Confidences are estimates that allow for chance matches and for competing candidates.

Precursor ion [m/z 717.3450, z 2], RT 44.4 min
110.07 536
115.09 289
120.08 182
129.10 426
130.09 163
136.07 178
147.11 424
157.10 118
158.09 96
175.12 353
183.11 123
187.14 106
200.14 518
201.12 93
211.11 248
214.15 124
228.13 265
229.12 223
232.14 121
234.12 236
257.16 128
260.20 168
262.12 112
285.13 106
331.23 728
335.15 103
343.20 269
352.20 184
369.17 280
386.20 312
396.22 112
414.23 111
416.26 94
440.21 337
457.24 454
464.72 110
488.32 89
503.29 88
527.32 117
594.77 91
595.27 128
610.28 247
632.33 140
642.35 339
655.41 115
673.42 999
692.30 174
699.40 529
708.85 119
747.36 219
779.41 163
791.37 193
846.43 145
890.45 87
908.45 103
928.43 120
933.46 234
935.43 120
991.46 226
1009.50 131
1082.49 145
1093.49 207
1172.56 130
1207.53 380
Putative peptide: NFYTEHPEIQR
Reliability: 90%
Close rivals: none found
Chemical formula: C64H92N18O20 | Precursor mass error: +1.3 ppm | Explained intensity: 19% | Bonds covered: 7 of 10 | Measured neutral mass: 1432.675 Da
Peak labels:
imm(H) 110.07
imm(F) 120.08
imm(Y) 136.07
y1-NH3 158.09
y1 175.12
a2 234.12
b2 262.12
y3 416.26
y5 642.35
y6 779.41
y7 908.45
y8 1009.50
y9 1172.56

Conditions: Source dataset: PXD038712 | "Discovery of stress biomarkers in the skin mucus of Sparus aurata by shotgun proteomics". Sample source (organism): Sparus aurata. Gilthead seabream were exposed to mild and more intense levels of different stressors (overcrowding, repeated net-handling, hypoxia) in triplicate tanks, with four fish per tank sampled. Skin mucus proteomes were profiled by shotgun proteomics to find minimally invasive stress biomarkers and stress-related pathway changes. Sample details: material: skin mucus; treatment: hypoxia. Protease for the digest: trypsin. Acquisition was done on Q Exactive.